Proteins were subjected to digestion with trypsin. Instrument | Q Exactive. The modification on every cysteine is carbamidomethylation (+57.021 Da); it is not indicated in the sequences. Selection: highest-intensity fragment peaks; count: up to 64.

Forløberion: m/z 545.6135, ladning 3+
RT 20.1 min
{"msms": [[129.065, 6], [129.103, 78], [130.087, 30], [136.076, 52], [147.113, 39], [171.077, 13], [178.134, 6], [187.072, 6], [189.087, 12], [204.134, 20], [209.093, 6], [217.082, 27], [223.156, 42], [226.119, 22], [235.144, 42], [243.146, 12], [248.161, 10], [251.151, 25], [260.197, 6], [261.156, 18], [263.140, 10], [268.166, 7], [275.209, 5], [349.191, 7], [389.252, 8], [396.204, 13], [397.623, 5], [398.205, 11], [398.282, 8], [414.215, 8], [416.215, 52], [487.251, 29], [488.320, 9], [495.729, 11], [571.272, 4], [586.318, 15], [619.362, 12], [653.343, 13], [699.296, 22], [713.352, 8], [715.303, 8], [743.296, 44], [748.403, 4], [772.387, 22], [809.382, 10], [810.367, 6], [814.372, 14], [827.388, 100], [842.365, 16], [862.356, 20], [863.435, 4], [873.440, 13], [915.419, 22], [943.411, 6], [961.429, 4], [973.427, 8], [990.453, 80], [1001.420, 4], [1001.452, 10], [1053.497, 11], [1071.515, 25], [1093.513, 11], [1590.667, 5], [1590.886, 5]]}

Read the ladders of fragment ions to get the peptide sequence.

With a charge of 3+, the precursor at m/z 545.6135 amounts to 1633.819 Da as a neutral molecule.

Reading from the C-terminal end, the y series starts at water plus a proton (19.018):
y1 147.113: +128.095 = K
y2 275.209: +128.096 = K
y3 389.252: +114.043 = N
y4 488.320: +99.068 = V
y5 619.362: +131.042 = M
y6 748.403: +129.041 = E
y7 863.435: +115.032 = D
y9 1093.513: +230.078 = a gap consistent with E + T
The last y ion falls 541.31 short of MH+, which corresponds to a gap of unknown composition

In the b series, reading runs from the N-terminus and begins at a proton (1.007):
b2 251.151: +250.144 = a gap consistent with H + L/I
b3 414.215: +163.064 = Y

The complement of y 1093.513 lies 128.11 from b 414.215: K

Sequence with mass gaps: [250.144]YK[230.078]DEMVNKK.

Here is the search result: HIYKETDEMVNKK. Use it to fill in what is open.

- HI: calculated 250.143, observed 250.144
- ET: calculated 230.090, observed 230.078
Peptide mass: 1633.813 Da (calculated).

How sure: 99%
Peak annotations: y(1) = 147.113 | y(2) = 275.209 | y(3) = 389.252 | y(4) = 488.320 | y(5) = 619.362 | y(6) = 748.403 | y(7) = 863.435 | y(9) = 1093.513 | b(2) = 251.151 | b(3) = 414.215 | y(1)-H2O = 129.103 | y(1)-NH3 = 130.087 | b(3)-H2O = 396.204 | b(5)-H2O = 653.343 | a(2) = 223.156 | immonium Y = 136.076
Likely co-fragmented peptide: TDTGEVAPDGK (2+), giving y(2) = 204.134 | b(2) = 217.082 | y(4) = 416.215 | y(5) = 487.251 | y(6) = 586.318 | y(8) = 772.387